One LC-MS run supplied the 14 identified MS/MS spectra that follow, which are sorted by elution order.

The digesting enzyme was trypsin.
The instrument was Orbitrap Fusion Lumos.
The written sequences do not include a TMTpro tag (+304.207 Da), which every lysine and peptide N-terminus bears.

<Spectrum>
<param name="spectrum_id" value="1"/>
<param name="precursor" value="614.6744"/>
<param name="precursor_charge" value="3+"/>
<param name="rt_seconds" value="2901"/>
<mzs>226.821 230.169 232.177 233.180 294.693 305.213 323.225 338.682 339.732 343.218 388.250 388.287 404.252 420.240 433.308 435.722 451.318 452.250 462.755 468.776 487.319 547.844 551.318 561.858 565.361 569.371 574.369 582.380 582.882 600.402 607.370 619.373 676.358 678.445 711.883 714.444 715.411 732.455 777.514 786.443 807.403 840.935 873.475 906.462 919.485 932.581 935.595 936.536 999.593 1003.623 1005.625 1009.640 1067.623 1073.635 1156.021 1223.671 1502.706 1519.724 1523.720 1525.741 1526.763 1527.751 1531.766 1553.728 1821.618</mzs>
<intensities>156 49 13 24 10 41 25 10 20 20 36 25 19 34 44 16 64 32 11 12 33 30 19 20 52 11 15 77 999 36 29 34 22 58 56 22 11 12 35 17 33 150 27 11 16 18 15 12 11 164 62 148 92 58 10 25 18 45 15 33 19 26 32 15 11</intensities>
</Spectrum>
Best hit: DAQGMVEEAKR
How sure: highly likely
Elemental formula: C65[13C]14H134N18[15N]4O25S | Precursor neutral mass: 1841.001 Da
Assigned peaks:
| m/z | ion |
|---|---|
| 305.213 | tag ion |
| 339.732 | y3++ |
| 404.252 | y4++ |
| 420.240 | b1 |
| 468.776 | y5++ |
| 676.358 | b4 |
| 678.445 | y3 |
| 711.883 | y10++ |
| 807.403 | b5 |
| 906.462 | b6 |
| 936.536 | y5 |
| 1223.671 | y8 |

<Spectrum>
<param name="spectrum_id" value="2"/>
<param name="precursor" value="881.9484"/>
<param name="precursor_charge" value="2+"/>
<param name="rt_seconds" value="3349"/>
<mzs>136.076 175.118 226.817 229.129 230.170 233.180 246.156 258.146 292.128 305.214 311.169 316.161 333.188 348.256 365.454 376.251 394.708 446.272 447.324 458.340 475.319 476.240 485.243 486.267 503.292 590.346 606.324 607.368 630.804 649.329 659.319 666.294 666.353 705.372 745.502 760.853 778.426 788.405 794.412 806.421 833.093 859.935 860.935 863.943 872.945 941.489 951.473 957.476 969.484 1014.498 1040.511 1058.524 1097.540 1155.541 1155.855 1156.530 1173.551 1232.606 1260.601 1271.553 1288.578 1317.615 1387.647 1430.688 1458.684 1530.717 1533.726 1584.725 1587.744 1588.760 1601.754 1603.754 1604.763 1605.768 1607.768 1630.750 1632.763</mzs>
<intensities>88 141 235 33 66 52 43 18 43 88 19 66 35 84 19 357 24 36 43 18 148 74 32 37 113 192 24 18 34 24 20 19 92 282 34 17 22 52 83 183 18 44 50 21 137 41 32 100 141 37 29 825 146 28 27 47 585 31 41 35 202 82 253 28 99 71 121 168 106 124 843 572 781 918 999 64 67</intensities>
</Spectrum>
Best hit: AVDDTYQYGLSAR
How sure: almost certain
Elemental formula: C71[13C]7H120N18[15N]2O26 | Precursor neutral mass: 1761.882 Da
Assigned peaks:
| m/z | ion |
|---|---|
| 136.076 | imm. Y |
| 175.118 | y1 |
| 229.129 | y2-NH3 |
| 246.156 | y2 |
| 258.146 | int(GLS) |
| 292.128 | int(YQ) |
| 305.214 | tag ion |
| 316.161 | y3-NH3 |
| 333.188 | y3 |
| 348.256 | a1 |
| 376.251 | b1 |
| 446.272 | y4 |
| 447.324 | a2 |
| 475.319 | b2 |
| 486.267 | y5-NH3 |
| 503.292 | y5 |
| 590.346 | b3 |
| 649.329 | y6-NH3 |
| 666.353 | y6 |
| 705.372 | b4 |
| 778.426 | a5 |
| 788.405 | b5-H2O |
| 794.412 | y7 |
| 806.421 | b5 |
| 872.945 | precursor-H2O++ |
| 941.489 | a6 |
| 951.473 | b6-H2O |
| 957.476 | y8 |
| 969.484 | b6 |
| 1040.511 | y9-H2O |
| 1058.524 | y9 |
| 1097.540 | b7 |
| 1155.541 | y10-H2O |
| 1156.530 | y10-NH3 |
| 1173.551 | y10 |
| 1232.606 | a8 |
| 1260.601 | b8 |
| 1271.553 | y11-NH3 |
| 1288.578 | y11 |
| 1317.615 | b9 |
| 1387.647 | y12 |

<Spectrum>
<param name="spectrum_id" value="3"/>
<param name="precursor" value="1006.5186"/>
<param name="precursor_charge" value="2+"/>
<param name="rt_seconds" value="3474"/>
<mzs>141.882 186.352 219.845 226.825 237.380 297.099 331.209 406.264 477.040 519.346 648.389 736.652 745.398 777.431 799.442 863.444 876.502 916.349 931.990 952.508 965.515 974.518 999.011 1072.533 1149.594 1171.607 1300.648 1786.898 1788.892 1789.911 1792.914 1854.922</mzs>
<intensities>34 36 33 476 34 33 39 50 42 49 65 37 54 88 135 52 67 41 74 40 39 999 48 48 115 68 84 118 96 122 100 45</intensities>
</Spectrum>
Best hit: TLEEVTGDQM(ox)GVTGVR
How sure: highly likely
Elemental formula: C77[13C]7H143N21[15N]2O31S | Precursor neutral mass: 2011.023 Da
Assigned peaks:
| m/z | ion |
|---|---|
| 331.209 | y3 |
| 406.264 | b1 |
| 519.346 | b2 |
| 648.389 | b3 |
| 777.431 | b4 |
| 799.442 | y8-CH4SO |
| 863.444 | y8 |
| 876.502 | b5 |
| 974.518 | precursor-CH4SO++ |
| 1072.533 | y11-CH4SO |
| 1149.594 | b8 |
| 1171.607 | y12-CH4SO |
| 1300.648 | y13-CH4SO |

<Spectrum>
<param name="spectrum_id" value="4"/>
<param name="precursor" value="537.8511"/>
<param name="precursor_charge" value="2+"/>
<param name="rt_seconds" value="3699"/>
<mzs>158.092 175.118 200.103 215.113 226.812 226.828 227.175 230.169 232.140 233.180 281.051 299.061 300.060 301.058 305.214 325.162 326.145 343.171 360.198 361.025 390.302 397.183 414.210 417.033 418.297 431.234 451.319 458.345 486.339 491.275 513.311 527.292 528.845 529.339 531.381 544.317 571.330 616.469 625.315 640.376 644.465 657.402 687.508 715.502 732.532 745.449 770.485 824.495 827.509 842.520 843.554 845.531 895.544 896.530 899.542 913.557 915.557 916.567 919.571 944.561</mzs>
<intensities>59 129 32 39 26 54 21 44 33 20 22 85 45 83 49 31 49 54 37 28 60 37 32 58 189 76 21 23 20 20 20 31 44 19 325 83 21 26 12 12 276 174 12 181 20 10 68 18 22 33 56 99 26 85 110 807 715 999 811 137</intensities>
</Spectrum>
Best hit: LLLAQGR
How sure: almost certain
Elemental formula: C42[13C]7H88N12[15N]2O12 | Precursor neutral mass: 1073.688 Da
Assigned peaks:
| m/z | ion |
|---|---|
| 158.092 | y1-NH3 |
| 175.118 | y1 |
| 215.113 | y2-NH3 |
| 232.140 | y2 |
| 305.214 | tag ion |
| 343.171 | y3-NH3 |
| 360.198 | y3 |
| 390.302 | a1 |
| 414.210 | y4-NH3 |
| 418.297 | b1 |
| 431.234 | y4 |
| 527.292 | y5-NH3 |
| 528.845 | precursor-H2O++ |
| 529.339 | precursor-NH3++ |
| 531.381 | b2 |
| 544.317 | y5 |
| 616.469 | a3 |
| 640.376 | y6-NH3 |
| 644.465 | b3 |
| 657.402 | y6 |
| 687.508 | a4 |
| 715.502 | b4 |
| 843.554 | b5 |

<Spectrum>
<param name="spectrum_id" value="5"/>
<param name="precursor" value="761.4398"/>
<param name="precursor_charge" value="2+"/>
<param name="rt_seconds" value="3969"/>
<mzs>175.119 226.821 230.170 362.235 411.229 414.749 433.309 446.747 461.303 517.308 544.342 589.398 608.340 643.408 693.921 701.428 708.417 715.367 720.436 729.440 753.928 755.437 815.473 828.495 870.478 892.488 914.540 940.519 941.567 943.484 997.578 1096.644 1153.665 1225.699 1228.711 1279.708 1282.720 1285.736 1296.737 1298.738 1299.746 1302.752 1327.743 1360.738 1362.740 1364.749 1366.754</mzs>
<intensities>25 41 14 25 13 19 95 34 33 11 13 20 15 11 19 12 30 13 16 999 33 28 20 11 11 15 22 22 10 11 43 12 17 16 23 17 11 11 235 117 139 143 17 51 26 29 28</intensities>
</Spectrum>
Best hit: GVM(ox)VNALSLAAR
How sure: highly likely
Elemental formula: C59[13C]7H117N17[15N]2O19S | Precursor neutral mass: 1520.865 Da
Assigned peaks:
| m/z | ion |
|---|---|
| 175.119 | y1 |
| 362.235 | b1 |
| 433.309 | a2 |
| 461.303 | b2 |
| 517.308 | y5 |
| 544.342 | b3-CH4SO |
| 608.340 | b3 |
| 643.408 | b4-CH4SO |
| 701.428 | y7 |
| 729.440 | precursor-CH4SO++ |
| 815.473 | y8 |
| 892.488 | b6 |
| 914.540 | y9 |
| 941.567 | b7-CH4SO |
| 997.578 | y10-CH4SO |
| 1096.644 | y11-CH4SO |

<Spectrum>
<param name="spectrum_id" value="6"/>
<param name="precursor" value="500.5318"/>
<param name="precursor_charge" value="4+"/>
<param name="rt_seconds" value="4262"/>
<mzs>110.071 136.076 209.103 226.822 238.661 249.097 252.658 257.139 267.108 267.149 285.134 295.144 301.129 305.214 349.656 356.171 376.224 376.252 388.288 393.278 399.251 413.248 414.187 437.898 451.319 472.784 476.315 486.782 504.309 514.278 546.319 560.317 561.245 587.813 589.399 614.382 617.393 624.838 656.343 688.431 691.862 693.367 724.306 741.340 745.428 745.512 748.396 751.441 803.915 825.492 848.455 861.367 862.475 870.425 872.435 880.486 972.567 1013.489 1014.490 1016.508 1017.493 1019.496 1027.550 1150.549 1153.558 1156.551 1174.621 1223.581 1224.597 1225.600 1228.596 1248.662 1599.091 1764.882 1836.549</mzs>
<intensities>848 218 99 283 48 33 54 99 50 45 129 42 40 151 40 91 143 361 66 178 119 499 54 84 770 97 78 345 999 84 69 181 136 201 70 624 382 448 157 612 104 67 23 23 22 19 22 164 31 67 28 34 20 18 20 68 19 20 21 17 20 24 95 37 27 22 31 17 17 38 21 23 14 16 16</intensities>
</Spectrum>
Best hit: AQIAHFFEHYK
How sure: almost certain
Elemental formula: C83[13C]14H141N19[15N]4O22 | Precursor neutral mass: 1998.098 Da
Assigned peaks:
| m/z | ion |
|---|---|
| 110.071 | imm. H |
| 136.076 | imm. Y |
| 209.103 | int(AH) |
| 249.097 | int(EH-H2O) |
| 257.139 | int(HF-CO) |
| 267.108 | int(EH) |
| 267.149 | int(FF-CO) |
| 285.134 | int(HF) |
| 295.144 | int(FF) |
| 301.129 | int(HY) |
| 305.214 | tag ion |
| 356.171 | int(AHF) |
| 376.224 | y3++ |
| 376.252 | b1 |
| 413.248 | b5++ |
| 437.898 | y7+++ |
| 451.319 | y1 |
| 476.315 | a2 |
| 486.782 | b6++ |
| 504.309 | b2 |
| 514.278 | y5++ |
| 560.317 | b7++ |
| 561.245 | int(HFFE) |
| 587.813 | y6++ |
| 589.399 | a3 |
| 614.382 | y2 |
| 617.393 | b3 |
| 624.838 | b8++ |
| 656.343 | y7++ |
| 688.431 | b4 |
| 691.862 | y8++ |
| 693.367 | b9++ |
| 748.396 | y9++ |
| 751.441 | y3 |
| 803.915 | y10-NH3++ |
| 825.492 | b5 |
| 862.475 | y4-H2O |
| 880.486 | y4 |
| 1027.550 | y5 |
| 1174.621 | y6 |
| 1248.662 | b8 |

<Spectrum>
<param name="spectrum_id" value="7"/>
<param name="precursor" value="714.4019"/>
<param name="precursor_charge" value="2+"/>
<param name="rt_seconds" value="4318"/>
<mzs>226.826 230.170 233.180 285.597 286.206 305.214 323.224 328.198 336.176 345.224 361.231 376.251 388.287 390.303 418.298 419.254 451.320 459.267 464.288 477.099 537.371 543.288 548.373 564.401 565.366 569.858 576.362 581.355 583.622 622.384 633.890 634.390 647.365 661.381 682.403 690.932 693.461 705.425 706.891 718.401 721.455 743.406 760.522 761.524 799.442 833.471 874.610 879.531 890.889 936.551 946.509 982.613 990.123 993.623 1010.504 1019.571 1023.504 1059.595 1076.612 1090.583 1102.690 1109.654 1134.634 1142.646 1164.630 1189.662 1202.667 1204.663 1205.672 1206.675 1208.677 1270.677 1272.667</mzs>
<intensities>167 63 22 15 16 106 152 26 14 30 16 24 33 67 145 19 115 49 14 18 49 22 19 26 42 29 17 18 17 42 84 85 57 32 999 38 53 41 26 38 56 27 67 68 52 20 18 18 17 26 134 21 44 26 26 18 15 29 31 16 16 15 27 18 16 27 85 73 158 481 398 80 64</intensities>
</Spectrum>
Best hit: LFGVGTGM(ox)GLR
How sure: highly likely
Elemental formula: C57[13C]7H107N15[15N]2O17S | Precursor neutral mass: 1426.789 Da
Assigned peaks:
| m/z | ion |
|---|---|
| 305.214 | tag ion |
| 328.198 | y3-NH3 |
| 345.224 | y3 |
| 390.303 | a1 |
| 418.298 | b1 |
| 537.371 | a2 |
| 565.366 | b2 |
| 622.384 | b3 |
| 682.403 | precursor-CH4SO++ |
| 693.461 | a4 |
| 721.455 | b4 |
| 799.442 | y9-CH4SO |
| 879.531 | b6 |
| 936.551 | b7 |
| 946.509 | y10-CH4SO |
| 1010.504 | y10 |
| 1076.612 | b9-CH4SO |

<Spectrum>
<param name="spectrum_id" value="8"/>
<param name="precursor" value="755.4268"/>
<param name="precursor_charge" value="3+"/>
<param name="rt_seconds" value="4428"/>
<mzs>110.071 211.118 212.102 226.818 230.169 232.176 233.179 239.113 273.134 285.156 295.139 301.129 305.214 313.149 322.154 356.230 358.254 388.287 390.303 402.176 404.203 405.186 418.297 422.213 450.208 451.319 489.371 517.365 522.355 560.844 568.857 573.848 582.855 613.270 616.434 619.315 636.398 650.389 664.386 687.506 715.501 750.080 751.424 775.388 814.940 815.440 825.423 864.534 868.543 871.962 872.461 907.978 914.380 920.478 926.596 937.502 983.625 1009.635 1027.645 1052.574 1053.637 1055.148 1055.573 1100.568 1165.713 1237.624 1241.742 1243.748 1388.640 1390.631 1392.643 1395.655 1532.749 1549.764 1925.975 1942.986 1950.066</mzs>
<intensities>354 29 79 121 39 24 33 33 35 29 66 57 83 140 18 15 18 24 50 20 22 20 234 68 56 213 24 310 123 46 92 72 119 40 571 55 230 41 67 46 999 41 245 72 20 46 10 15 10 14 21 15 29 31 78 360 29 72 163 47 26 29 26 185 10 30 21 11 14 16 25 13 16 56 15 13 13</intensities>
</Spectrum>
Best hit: LVVVPNTHYWDNAK
How sure: almost certain
Elemental formula: C93[13C]14H164N22[15N]4O27 | Precursor neutral mass: 2263.259 Da
Assigned peaks:
| m/z | ion |
|---|---|
| 110.071 | imm. H |
| 211.118 | int(TH-CO) |
| 212.102 | int(PN) |
| 239.113 | int(TH) |
| 273.134 | int(HY-CO) |
| 295.139 | int(PNT-H2O) |
| 301.129 | int(HY) |
| 305.214 | tag ion |
| 313.149 | int(PNT) |
| 390.303 | a1 |
| 402.176 | int(THY) |
| 418.297 | b1 |
| 450.208 | int(PNTH) |
| 451.319 | y1 |
| 489.371 | a2 |
| 517.365 | b2 |
| 522.355 | y2 |
| 573.848 | b8-H2O++ |
| 582.855 | b8++ |
| 613.270 | int(PNTHY) |
| 616.434 | b3 |
| 619.315 | y7++ |
| 636.398 | y3 |
| 664.386 | b9++ |
| 687.506 | a4 |
| 715.501 | b4 |
| 751.424 | y4 |
| 775.388 | y10++ |
| 814.940 | b11++ |
| 871.962 | b12++ |
| 872.461 | b12++ iso1 |
| 920.478 | y5-NH3 |
| 926.596 | b6 |
| 937.502 | y5 |
| 1009.635 | b7-H2O |
| 1027.645 | b7 |
| 1100.568 | y6 |
| 1237.624 | y7 |
| 1532.749 | y10-NH3 |
| 1549.764 | y10 |

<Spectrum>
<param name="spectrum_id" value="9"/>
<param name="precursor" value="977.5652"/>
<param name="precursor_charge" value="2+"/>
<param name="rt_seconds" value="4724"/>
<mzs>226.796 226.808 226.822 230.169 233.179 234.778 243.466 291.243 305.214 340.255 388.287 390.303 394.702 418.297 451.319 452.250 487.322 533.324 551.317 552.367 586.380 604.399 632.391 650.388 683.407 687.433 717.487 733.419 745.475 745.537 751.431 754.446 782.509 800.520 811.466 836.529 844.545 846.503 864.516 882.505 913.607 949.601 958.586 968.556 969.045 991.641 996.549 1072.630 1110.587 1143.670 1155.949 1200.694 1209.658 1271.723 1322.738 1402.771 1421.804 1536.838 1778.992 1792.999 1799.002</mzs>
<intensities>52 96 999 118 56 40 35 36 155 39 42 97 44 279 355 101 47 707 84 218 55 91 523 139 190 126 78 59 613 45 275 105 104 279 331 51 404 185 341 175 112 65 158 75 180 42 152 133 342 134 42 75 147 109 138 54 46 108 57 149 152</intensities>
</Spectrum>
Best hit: IDVLVNNAGAMTK
How sure: almost certain
Elemental formula: C73[13C]14H150N18[15N]4O25S | Precursor neutral mass: 1953.116 Da
Assigned peaks:
| m/z | ion |
|---|---|
| 305.214 | tag ion |
| 390.303 | a1 |
| 418.297 | b1 |
| 451.319 | y1 |
| 533.324 | b2 |
| 552.367 | y2 |
| 604.399 | a3 |
| 632.391 | b3 |
| 683.407 | y3 |
| 717.487 | a4 |
| 745.475 | b4 |
| 754.446 | y4 |
| 811.466 | y5 |
| 844.545 | b5 |
| 882.505 | y6 |
| 958.586 | b6 |
| 968.556 | precursor-H2O++ |
| 969.045 | precursor-NH3++ |
| 996.549 | y7 |
| 1072.630 | b7 |
| 1110.587 | y8 |
| 1143.670 | b8 |
| 1200.694 | b9 |
| 1209.658 | y9 |
| 1271.723 | b10 |
| 1322.738 | y10 |
| 1402.771 | b11 |
| 1421.804 | y11 |
| 1536.838 | y12 |

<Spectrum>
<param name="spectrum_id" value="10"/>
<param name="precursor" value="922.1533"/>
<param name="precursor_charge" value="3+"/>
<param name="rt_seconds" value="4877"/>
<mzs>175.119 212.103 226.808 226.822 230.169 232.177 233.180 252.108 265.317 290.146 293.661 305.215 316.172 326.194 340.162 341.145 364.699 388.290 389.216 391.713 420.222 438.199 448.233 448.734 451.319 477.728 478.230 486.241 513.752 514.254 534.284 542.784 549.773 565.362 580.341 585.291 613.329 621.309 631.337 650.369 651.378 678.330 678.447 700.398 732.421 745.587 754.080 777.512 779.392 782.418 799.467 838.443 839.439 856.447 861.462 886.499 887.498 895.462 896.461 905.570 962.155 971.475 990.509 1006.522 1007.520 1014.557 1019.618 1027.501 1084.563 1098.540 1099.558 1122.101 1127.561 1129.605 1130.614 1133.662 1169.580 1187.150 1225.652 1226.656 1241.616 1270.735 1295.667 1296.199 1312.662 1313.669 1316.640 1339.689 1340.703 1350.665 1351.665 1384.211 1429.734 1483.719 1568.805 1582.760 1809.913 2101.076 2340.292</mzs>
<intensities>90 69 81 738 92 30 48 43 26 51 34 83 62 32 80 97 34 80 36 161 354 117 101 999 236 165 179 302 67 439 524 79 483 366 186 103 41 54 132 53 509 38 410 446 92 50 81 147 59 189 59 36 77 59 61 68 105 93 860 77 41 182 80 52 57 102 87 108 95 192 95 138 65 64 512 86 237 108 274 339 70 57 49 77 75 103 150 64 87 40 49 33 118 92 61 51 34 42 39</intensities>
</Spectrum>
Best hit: DNPPQDLIDLNPNQSVPTLVDR
How sure: almost certain
Elemental formula: C113[13C]7H195N31[15N]2O41 | Precursor neutral mass: 2763.438 Da
Assigned peaks:
| m/z | ion |
|---|---|
| 175.119 | y1 |
| 290.146 | y2 |
| 293.661 | y5-NH3++ |
| 305.215 | tag ion |
| 389.216 | y3 |
| 534.284 | b2 |
| 613.329 | y11++ |
| 631.337 | b3 |
| 700.398 | y6 |
| 799.467 | y7 |
| 838.443 | b5-H2O |
| 856.447 | b5 |
| 886.499 | y8 |
| 971.475 | b6 |
| 1014.557 | y9 |
| 1084.563 | b7 |
| 1225.652 | y11 |
| 1226.656 | y11 iso1 |
| 1312.662 | b9 |
| 1313.669 | b9 iso1 |
| 1339.689 | y12 |
| 1340.703 | y12 iso1 |
Likely interfering peptide: GAFAMGGMAAFIPSKDEEHNNQVLNK, charge 4, m/z 922.99; its peaks: y1 451.319, y2 565.362, b3 580.341, b4 651.378, y3 678.447, y4 777.512, b5 782.418, b6 839.439, b7 896.461, y5 905.570, y6 1019.618, b8 1027.501, b9 1098.540, y7 1133.662, b10 1169.580, b11 1316.640, b12 1429.734

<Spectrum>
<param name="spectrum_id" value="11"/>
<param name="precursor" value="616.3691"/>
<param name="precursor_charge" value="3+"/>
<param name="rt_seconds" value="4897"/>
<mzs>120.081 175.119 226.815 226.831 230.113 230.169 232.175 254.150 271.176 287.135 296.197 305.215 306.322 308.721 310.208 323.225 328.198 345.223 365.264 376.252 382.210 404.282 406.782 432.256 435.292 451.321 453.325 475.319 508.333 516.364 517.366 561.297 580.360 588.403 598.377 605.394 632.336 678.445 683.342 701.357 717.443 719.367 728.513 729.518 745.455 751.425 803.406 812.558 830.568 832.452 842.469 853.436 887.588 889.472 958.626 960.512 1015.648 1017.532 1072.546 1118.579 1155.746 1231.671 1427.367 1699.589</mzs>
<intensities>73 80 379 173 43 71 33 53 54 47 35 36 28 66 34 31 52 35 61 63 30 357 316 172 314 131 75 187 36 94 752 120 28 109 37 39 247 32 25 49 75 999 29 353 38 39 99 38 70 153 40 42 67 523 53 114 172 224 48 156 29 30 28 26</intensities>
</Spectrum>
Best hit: VLVLTGAGISAESGIR
How sure: almost certain
Elemental formula: C75[13C]7H144N20[15N]2O25 | Precursor neutral mass: 1846.085 Da
Assigned peaks:
| m/z | ion |
|---|---|
| 175.119 | y1 |
| 230.113 | int(TGA) |
| 271.176 | y2-NH3 |
| 287.135 | int(TGAG) |
| 305.215 | tag ion |
| 328.198 | y3-NH3 |
| 345.223 | y3 |
| 404.282 | b1 |
| 432.256 | y4 |
| 517.366 | b2 |
| 561.297 | y5 |
| 632.336 | y6 |
| 701.357 | y7-H2O |
| 719.367 | y7 |
| 729.518 | b4 |
| 812.558 | b5-H2O |
| 830.568 | b5 |
| 832.452 | y8 |
| 887.588 | b6 |
| 889.472 | y9 |
| 958.626 | b7 |
| 960.512 | y10 |
| 1015.648 | b8 |
| 1017.532 | y11 |
| 1118.579 | y12 |
| 1231.671 | y13 |

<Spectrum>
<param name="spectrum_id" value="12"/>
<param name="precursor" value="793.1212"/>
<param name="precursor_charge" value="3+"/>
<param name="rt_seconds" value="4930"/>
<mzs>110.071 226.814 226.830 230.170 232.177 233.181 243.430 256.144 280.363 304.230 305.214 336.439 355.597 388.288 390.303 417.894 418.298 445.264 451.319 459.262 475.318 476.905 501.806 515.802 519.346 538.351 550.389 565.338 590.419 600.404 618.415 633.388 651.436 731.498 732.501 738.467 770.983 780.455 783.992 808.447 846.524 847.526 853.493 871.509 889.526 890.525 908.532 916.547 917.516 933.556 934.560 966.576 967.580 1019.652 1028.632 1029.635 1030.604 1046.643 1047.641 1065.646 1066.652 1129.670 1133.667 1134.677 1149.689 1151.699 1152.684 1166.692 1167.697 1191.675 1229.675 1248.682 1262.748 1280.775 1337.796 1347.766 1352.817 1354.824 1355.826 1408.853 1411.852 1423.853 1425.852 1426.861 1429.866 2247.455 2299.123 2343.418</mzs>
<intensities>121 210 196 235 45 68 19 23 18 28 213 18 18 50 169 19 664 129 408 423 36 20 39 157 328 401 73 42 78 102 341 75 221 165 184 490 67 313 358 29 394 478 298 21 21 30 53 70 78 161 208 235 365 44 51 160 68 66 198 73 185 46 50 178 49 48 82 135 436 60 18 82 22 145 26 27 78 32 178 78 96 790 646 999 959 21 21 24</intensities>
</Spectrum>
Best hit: TVAGFHLVGPWEQTVK
How sure: almost certain
Elemental formula: C99[13C]14H175N23[15N]4O28 | Precursor neutral mass: 2376.342 Da
Assigned peaks:
| m/z | ion |
|---|---|
| 110.071 | imm. H |
| 305.214 | tag ion |
| 451.319 | y1 |
| 459.262 | b6++ |
| 515.802 | b7++ |
| 550.389 | y2 |
| 565.338 | b8++ |
| 633.388 | b4 |
| 651.436 | y3 |
| 780.455 | b5 |
| 889.526 | a6 |
| 890.525 | y5-H2O |
| 908.532 | y5 |
| 917.516 | b6 |
| 1030.604 | b7 |
| 1129.670 | b8 |
| 1191.675 | y7 |
| 1248.682 | y8 |
| 1347.766 | y9 |
Likely interfering peptide: LTVLDSLSK, charge 2, m/z 792.50; its peaks: b2 519.346, y2 538.351, b3 618.415, b4 731.498, y4 738.467, b5 846.524, y5 853.493, b6 933.556, y6 966.576, b7 1046.643, y7 1065.646, b8 1133.667, y8 1166.692

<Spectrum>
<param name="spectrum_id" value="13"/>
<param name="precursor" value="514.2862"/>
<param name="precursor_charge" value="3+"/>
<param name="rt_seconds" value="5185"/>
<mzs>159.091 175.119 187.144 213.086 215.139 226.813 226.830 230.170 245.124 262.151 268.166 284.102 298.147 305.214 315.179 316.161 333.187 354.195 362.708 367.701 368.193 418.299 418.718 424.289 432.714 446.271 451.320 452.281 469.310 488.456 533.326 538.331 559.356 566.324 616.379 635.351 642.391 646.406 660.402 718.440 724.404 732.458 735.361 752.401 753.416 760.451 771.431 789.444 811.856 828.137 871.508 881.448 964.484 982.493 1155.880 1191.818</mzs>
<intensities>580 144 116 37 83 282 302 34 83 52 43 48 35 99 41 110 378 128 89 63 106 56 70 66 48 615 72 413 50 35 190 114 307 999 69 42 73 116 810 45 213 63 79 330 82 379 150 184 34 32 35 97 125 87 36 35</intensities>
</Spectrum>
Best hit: FNWETLIASR
How sure: almost certain
Elemental formula: C65[13C]7H110N16[15N]2O19 | Precursor neutral mass: 1539.837 Da
Assigned peaks:
| m/z | ion |
|---|---|
| 159.091 | imm. W |
| 175.119 | y1 |
| 187.144 | int(TL-CO) |
| 215.139 | int(TL) |
| 245.124 | y2-NH3 |
| 262.151 | y2 |
| 305.214 | tag ion |
| 315.179 | y3-H2O |
| 316.161 | y3-NH3 |
| 333.187 | y3 |
| 424.289 | a1 |
| 446.271 | y4 |
| 452.281 | b1 |
| 538.331 | a2 |
| 559.356 | y5 |
| 566.324 | b2 |
| 642.391 | y6-H2O |
| 660.402 | y6 |
| 724.404 | a3 |
| 752.401 | b3 |
| 771.431 | y7-H2O |
| 789.444 | y7 |
| 881.448 | b4 |
| 964.484 | b5-H2O |
| 982.493 | b5 |

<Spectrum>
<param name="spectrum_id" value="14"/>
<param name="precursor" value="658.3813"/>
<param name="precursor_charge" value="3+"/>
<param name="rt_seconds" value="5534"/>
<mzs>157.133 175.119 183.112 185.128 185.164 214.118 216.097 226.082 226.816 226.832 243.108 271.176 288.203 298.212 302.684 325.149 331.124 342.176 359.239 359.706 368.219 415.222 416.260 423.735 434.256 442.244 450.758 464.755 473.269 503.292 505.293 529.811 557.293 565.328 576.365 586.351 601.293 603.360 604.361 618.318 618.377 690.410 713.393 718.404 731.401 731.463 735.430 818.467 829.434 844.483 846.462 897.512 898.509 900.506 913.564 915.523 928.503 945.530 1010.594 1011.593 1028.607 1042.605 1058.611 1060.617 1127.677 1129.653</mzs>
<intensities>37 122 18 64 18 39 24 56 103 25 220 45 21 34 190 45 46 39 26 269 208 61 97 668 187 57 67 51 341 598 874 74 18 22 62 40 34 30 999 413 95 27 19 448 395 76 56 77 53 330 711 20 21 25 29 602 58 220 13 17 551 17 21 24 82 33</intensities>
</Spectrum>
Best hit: EAVNQVIALLDSGALR
How sure: almost certain
Elemental formula: C80[13C]7H150N22[15N]2O27 | Precursor neutral mass: 1972.122 Da
Assigned peaks:
| m/z | ion |
|---|---|
| 157.133 | int(IA-CO) |
| 175.119 | y1 |
| 185.128 | int(IA) |
| 214.118 | int(VN) |
| 216.097 | int(SGA) |
| 243.108 | int(NQ) |
| 271.176 | y2-NH3 |
| 288.203 | y2 |
| 298.212 | int(IAL) |
| 331.124 | int(DSGA) |
| 342.176 | int(VNQ) |
| 359.239 | y3 |
| 416.260 | y4 |
| 434.256 | b1 |
| 503.292 | y5 |
| 505.293 | b2 |
| 576.365 | a3 |
| 586.351 | b3-H2O |
| 601.293 | y6-NH3 |
| 604.361 | b3 |
| 618.318 | y6 |
| 690.410 | a4 |
| 713.393 | y7-H2O |
| 718.404 | b4 |
| 731.401 | y7 |
| 818.467 | a5 |
| 829.434 | b5-NH3 |
| 844.483 | y8 |
| 846.462 | b5 |
| 897.512 | y9-H2O |
| 898.509 | y9-H2O iso1 |
| 915.523 | y9 |
| 928.503 | b6-NH3 |
| 945.530 | b6 |
| 1010.594 | y10-H2O |
| 1028.607 | y10 |
| 1058.611 | b7 |
| 1127.677 | y11 |
| 1129.653 | b8 |